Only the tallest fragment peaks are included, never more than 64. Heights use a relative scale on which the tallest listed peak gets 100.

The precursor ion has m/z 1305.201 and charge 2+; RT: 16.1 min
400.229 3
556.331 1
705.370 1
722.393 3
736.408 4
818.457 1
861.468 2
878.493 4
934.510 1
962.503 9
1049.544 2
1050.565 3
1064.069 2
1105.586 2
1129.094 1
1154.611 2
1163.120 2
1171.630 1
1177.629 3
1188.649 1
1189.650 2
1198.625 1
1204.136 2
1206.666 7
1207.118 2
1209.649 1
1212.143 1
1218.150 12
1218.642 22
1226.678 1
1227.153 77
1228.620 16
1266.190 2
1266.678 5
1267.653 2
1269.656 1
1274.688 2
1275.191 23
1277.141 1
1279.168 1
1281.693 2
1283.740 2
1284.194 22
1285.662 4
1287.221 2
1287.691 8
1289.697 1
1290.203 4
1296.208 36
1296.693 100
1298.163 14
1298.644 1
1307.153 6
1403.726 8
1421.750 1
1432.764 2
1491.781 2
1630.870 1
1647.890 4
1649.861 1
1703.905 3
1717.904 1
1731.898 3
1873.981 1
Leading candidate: VPASQPRPESKPESQIPPQRPQR, 0.99
PTMs: none
Formula: C112H185N37O35
Monoisotopic mass: 2608.3834 Da
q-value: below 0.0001
Taxon: Homo sapiens
Measured neutral mass: 2608.387 Da
Peak annotations: 1296.693: precursor-NH3++, 1218.642: b22++ isotope, 1218.150: b22++, 962.503: b9, 1403.726: b13, 1206.666: y10, 736.408: b7, 878.493: y7, 1647.890: y14, 400.229: y3, 1731.898: b16, 1703.905: a16, 1177.629: b11, 1105.586: b20++, 1064.069: y18++, 861.468: y7-NH3, 1189.650: y10-NH3, 1274.688: b12, 1432.764: y12, 1049.544: b10, 1198.625: y21-NH3++, 1873.981: y16, 1630.870: y14-NH3, 1188.649: y10-H2O, 934.510: a9, 556.331: y4

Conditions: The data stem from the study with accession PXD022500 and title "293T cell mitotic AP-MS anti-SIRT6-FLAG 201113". organism=Homo sapiens. The sample: strain: HEK293T; material: cells; treatment: paclitaxel (mitotic arrest); time: mitosis; medium: DMEM with 10% fetal bovine serum; extract: anti-FLAG immunoprecipitation, in-gel digest. The enzyme used for digestion was trypsin. Fragment spectra were generated by HCD and measured on Q Exactive HF.